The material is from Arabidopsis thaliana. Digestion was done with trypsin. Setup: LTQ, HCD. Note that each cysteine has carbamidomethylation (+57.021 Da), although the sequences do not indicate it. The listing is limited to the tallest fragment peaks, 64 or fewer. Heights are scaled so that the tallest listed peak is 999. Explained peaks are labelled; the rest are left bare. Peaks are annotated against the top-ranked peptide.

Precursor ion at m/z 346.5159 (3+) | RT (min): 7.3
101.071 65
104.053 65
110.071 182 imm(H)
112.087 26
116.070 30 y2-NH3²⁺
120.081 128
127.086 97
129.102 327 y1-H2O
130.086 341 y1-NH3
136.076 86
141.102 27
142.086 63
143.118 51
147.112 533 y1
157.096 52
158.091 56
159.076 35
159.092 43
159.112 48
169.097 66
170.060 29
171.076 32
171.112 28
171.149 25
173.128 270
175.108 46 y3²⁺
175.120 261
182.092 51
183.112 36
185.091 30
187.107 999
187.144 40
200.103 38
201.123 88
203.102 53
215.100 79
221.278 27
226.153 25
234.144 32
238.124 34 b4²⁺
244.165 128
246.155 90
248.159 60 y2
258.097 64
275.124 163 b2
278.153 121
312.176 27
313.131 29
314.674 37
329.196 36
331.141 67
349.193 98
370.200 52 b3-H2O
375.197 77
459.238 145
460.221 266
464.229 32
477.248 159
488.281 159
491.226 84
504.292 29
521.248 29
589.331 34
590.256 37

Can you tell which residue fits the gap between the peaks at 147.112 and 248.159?
Peak-to-peak difference 101.047; matches threonine (T), residue mass 101.048.

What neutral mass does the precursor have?
From (m/z − 1.00728) × 3 we get 1036.526 Da.

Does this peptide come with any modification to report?
Modifications to report: none.

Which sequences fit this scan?
HHLSDVTTK
Confidence: confident
Other candidates: nothing close

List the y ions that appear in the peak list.
y1, y2 and y3.